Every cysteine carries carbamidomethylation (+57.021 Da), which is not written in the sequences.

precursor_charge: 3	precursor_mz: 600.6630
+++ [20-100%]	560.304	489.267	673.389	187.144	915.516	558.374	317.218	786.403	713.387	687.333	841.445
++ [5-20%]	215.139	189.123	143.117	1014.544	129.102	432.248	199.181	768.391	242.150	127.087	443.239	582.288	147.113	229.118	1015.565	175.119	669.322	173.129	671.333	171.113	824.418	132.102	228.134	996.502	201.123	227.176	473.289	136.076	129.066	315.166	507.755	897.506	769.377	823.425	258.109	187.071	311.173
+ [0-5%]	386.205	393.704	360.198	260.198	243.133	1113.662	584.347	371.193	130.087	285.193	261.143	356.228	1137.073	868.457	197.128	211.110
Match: TLGEASQVVELLAGN(deam)GLK
Confidence: confident, 99%
Other candidates: -
PTMs: deamidation on N15; Calculated monoisotopic mass: 1798.9676 Da; Mass error: -0.3 ppm; Matched intensity: 73%; Bond coverage: 11 of 17; Protein: Phosphoenolpyruvate synthase (ppsA, Q02KR1); Neutral mass: 1798.967 Da; Order not shown by the fragments: T1-L2, G3-Q7, E10-L11
Fragment matches:
129.066: int. AG
129.102: y1-H2O
130.087: y1-NH3
143.117: int. LG-CO
147.113: y1
171.113: int. LG
187.071: int. GE
187.144: a2
197.128: b2-H2O
199.181: int. LL-CO
201.123: int. VE-CO
211.110: int. VE-H2O
215.139: b2
227.176: int. LL
228.134: int. QV
229.118: int. VE
242.150: int. LAG
243.133: int. EL
258.109: int. GEA
260.198: y2
315.166: int. SQV
317.218: y3
371.193: int. LGEA
386.205: int. ASQV
432.248: y4
489.267: y5
560.304: y6
669.322: b7-H2O
673.389: y7
687.333: b7
768.391: b8-H2O
769.377: b8-NH3
786.403: b8
841.445: y17-NH3(2+)
897.506: y9-H2O
915.516: y9
996.502: b10-H2O
1113.662: y11

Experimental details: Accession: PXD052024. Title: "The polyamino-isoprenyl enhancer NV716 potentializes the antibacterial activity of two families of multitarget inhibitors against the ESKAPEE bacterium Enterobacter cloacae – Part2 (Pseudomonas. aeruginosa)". Source species: Pseudomonas aeruginosa BWHPSA046. Sample conditions: strain: PAO1; material: total cell lysate; extract: streptavidin enrichment of desthiobiotin-clicked proteins. The proteins underwent trypsin digestion. Instrument used: Q Exactive Plus. The peak lists were processed by MaxQuant, which moves fragments of known charge to their 1+ m/z.